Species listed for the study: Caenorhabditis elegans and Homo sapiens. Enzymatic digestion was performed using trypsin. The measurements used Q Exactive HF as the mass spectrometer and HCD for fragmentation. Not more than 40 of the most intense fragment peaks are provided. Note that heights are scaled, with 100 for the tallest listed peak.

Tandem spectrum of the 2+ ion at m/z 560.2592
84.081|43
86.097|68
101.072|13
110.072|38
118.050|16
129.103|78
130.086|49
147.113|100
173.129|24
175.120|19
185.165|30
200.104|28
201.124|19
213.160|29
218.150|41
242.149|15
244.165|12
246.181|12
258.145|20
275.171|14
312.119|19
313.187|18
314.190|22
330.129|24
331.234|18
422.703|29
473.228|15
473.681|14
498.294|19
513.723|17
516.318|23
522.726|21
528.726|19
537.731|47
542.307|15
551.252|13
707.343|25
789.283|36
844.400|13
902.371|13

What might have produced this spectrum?
SSTHC[+57.0215]TDIAK (very strong)

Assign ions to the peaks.
147.11 (y1); 129.10 (y1-H2O); 86.10 (L/I immonium); 130.09 (y1-NH3); 84.08 (K-NH3 immonium); 218.15 (y2); 110.07 (H immonium); 789.28 (b7); 422.70 (y7++); 707.34 (y6); 201.12 (y2-NH3); 331.23 (y3); 473.23 (y8++); 902.37 (b8); 551.25 (p-H2O++); 844.40 (y7)

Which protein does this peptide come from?
Probable 2-oxoadipate dehydrogenase complex component E1 homolog (ogdh-2, Q23629, Caenorhabditis elegans), residues 369 to 378.

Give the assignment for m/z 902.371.
mz=902.371; ion=b8; description=the first 8 residues (SSTHCTDI), charge 1+

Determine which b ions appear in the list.
b7 and b8.